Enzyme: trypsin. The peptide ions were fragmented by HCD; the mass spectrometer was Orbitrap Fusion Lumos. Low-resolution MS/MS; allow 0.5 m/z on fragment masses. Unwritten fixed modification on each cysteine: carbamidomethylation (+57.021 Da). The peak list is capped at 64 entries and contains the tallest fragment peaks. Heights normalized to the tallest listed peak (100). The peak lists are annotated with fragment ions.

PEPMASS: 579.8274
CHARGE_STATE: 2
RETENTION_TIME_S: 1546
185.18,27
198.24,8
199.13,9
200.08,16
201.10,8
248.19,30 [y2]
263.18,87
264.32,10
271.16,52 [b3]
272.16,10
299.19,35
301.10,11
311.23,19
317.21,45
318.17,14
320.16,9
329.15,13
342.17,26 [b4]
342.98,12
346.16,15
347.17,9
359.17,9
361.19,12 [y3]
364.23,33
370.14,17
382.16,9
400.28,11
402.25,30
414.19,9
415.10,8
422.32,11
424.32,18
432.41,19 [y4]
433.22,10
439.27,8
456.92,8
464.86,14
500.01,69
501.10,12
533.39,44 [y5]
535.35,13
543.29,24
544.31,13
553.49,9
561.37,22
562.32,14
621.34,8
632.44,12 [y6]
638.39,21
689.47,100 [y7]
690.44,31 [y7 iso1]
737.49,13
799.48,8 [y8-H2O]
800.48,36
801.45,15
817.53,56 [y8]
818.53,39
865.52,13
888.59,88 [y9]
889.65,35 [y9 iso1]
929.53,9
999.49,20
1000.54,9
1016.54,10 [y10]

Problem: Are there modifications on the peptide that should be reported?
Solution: None to report.

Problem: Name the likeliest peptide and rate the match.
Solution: AAQAQGVTAITK
P(correct): 99%

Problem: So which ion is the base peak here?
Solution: You are looking at y7 at m/z 689.47, which corresponds to the last 7 residues (GVTAITK), charge 1+.